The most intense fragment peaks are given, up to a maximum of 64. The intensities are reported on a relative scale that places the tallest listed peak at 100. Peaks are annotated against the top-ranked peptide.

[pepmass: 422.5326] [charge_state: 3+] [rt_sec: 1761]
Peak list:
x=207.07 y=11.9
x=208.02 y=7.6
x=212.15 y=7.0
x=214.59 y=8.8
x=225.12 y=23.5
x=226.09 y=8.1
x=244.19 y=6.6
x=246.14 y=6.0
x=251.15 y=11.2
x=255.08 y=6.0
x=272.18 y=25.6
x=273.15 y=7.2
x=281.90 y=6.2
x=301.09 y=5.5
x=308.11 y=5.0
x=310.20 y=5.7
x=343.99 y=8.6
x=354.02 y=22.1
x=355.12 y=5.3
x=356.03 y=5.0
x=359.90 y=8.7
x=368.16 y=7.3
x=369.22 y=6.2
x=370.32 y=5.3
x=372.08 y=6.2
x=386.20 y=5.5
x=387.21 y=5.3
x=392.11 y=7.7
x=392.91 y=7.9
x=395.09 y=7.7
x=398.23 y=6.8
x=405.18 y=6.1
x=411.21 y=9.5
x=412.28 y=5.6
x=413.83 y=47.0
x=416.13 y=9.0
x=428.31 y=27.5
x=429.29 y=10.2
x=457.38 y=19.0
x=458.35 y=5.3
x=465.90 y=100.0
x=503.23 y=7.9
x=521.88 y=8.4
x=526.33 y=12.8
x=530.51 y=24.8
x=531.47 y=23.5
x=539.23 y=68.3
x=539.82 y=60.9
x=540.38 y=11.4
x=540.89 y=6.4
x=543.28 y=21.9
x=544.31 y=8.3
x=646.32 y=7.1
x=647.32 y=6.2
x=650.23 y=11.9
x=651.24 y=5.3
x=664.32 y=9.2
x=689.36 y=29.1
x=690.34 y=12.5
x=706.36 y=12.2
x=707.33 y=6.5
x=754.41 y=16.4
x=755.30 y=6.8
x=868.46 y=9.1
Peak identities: 272.18 y_2, 428.31 y_3, 543.28 y_4, 706.36 y_5, 465.90 y_7^2+, 539.23 y_8^2+, 526.33 y_4-NH3, 405.18 b_4-H2O, 308.11 a_3, 354.02 y_5^2+ or y_8-H2O^3+, 429.29 y_3 M+1, 544.31 y_4 M+1, 707.33 y_5 M+1
Top candidate: GMFSHYDRPR 99%
Mods: none; Theoretical neutral mass: 1264.5771 Da; Matched intensity: 37%; Bond coverage: 6 of 9; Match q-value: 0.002; Peptide ends: one end was not made by the enzyme

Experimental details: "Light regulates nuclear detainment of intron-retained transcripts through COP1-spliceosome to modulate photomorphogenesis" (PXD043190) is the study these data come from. Sample source (organism): Arabidopsis thaliana. Experimental condition: genotype: DCS6 overexpression (YFP tag); treatment: immunoprecipitation bait DCS6 (YFP tag). The protease here was trypsin. Instrument = Orbitrap Fusion; fragmentation = HCD. Low-resolution MS/MS; allow 0.5 m/z on fragment masses.